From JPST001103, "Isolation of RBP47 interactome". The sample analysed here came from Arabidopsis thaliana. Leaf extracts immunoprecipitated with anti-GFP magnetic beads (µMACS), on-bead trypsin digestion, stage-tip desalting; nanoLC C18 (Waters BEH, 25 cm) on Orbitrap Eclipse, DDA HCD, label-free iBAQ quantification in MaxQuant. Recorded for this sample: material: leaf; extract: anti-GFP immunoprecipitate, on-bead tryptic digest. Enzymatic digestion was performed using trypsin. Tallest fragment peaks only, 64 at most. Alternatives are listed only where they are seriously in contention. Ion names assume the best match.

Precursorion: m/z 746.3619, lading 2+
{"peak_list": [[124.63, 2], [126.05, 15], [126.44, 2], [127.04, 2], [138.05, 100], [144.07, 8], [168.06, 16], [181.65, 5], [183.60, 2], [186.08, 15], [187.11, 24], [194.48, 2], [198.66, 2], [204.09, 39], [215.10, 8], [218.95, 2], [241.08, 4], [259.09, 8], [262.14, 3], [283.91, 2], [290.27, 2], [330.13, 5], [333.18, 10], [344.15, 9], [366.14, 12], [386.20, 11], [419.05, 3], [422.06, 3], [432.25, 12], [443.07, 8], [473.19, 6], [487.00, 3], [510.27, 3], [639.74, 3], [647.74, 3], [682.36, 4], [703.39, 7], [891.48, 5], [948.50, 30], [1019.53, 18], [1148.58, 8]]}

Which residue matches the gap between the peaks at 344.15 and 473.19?
The difference is 129.04, which corresponds to glutamate (E), residue mass 129.04.

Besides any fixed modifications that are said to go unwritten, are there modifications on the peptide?
None to report.

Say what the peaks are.
262.14 y2, 333.18 y3, 432.25 y4, 703.39 y7, 891.48 y9, 948.50 y10, 1019.53 y11, 510.27 y11^2, 1148.58 y12, 215.10 b2, 344.15 b3, 473.19 b4, 187.11 a2, 330.13 int(EEA)

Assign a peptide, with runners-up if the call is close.
DVEEAGSTTAVVADK (very strong, 99%)

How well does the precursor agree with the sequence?
Theory gives m/z 746.3623; the error is then -0.5 ppm.

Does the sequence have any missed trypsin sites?
There are none.

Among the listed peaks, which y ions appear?
y2, y3, y4, y7, y9, y10, y11 and y12.